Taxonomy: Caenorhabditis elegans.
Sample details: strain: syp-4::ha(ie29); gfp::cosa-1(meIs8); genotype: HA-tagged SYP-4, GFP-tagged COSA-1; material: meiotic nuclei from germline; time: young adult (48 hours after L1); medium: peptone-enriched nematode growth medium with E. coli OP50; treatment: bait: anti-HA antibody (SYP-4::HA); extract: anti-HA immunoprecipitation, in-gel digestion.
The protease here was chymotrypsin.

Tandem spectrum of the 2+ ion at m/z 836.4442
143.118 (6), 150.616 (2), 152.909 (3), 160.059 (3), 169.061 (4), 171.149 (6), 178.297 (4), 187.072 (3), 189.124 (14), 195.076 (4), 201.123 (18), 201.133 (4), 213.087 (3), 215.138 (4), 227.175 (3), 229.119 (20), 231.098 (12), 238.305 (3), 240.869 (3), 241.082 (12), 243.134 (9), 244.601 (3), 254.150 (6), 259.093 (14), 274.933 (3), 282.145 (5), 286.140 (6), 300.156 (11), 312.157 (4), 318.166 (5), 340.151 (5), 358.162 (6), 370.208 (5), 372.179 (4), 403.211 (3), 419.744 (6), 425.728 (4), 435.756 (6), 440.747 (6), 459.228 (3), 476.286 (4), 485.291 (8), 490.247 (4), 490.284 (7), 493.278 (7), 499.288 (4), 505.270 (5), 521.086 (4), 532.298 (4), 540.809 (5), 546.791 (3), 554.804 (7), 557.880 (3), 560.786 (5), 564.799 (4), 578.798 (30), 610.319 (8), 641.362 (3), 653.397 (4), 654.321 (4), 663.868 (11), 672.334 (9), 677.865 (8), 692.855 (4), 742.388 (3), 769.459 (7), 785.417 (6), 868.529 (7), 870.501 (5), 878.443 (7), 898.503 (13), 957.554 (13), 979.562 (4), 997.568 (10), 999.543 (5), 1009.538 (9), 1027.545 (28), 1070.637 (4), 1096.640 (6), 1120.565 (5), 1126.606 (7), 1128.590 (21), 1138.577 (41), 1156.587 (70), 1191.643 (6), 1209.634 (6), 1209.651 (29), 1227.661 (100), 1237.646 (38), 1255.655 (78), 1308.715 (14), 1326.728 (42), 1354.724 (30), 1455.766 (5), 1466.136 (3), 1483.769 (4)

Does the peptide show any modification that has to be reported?
Nope.

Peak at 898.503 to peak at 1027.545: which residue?
A difference of 129.042 is observed; it matches glutamate (E), residue mass 129.043.

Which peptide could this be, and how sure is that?
EEEKRILEEVVEGL
Match confidence: 0.99
Next best: nothing close

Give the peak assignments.
169.06 int(EG-H2O); 187.07 int(EG); 189.12 y2+; 201.12 int(EV-CO); 215.14 int(LE-CO); 227.18 int(IL); 229.12 int(EV); 231.10 a2+; 241.08 b2-H2O+; 243.13 int(LE); 259.09 b2+; 286.14 int(VEG); 300.16 y3-H2O+; 318.17 y3+; 340.15 int(EEV-H2O); 358.16 int(EEV); 372.18 int(LEE); 440.75 b7-H2O++; 505.27 b8-H2O++; 578.80 b9++; 654.32 b5-H2O+; 672.33 b5+; 677.87 b11++; 742.39 b12++; 785.42 b6+; 870.50 a7+; 898.50 b7+; 999.54 a8+; 1009.54 b8-H2O+; 1027.55 b8+; 1128.59 a9+; 1138.58 b9-H2O+; 1156.59 b9+; 1227.66 a10+; 1237.65 b10-H2O+; 1255.66 b10+; 1326.73 a11+; 1354.72 b11+; 1455.77 a12+; 1483.77 b12+

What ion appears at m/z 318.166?
m/z 318.166 is identified as y3+, representing the last 3 residues (EGL), charge 1+.

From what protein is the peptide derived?
Synaptonemal complex protein 4 (syp-4, Q9N5K3), residues 175 to 188.